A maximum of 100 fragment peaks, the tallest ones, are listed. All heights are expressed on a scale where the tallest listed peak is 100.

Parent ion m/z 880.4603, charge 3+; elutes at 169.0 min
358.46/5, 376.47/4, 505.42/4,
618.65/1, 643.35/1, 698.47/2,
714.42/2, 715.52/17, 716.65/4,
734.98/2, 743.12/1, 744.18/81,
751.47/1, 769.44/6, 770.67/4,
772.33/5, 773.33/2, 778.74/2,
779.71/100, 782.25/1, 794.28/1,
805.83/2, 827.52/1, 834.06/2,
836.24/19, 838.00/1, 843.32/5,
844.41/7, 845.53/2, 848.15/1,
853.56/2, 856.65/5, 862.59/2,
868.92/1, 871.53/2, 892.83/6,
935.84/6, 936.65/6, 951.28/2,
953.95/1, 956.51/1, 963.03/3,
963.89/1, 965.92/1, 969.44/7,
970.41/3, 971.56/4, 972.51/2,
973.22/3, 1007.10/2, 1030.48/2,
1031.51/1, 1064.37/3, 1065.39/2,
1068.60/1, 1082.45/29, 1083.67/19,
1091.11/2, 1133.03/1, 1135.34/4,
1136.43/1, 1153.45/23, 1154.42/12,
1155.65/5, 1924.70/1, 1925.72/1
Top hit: ELESPAAASLLAPMDLGEEPLEK[TMT6plex] (99%)
Mods: a TMT 6/10/11-plex tag on K23; Formula: C113[13C]4H192N25[15N]O40S; Calculated monoisotopic mass: 2638.3614 Da; Mass error: -0.9 ppm; Matched intensity: 74%; Order taken from the database: E1-S4, P5-A7, P13-G17, P20-L21
Fragment annotation: 376.47 y1, 505.42 y2, 715.52 y4, 716.65 y4 iso1, 744.18 y11^2+, 769.44 b8, 779.71 y12^2+, 834.06 b17^2+, 836.24 y13^2+, 844.41 y5, 845.53 y5 iso1, 856.65 b9, 892.83 y14^2+, 969.44 b10, 970.41 b10 iso1, 971.56 y16^2+, 1082.45 b11 or y19-18^2+, 1091.11 y19^2+, 1153.45 b12, 1154.42 b12 iso1

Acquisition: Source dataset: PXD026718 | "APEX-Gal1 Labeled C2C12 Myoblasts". Sample source (organism): Mus musculus. Sample details: strain: C2C12; material: myoblast cells; treatment: APEX-galectin-1 proximity labeling; extract: streptavidin enrichment of biotinylated proteins. The digestion used trypsin. Mass spectrometer: Orbitrap Fusion. Fragmentation method: CID. Fragment tolerance: 0.5 m/z.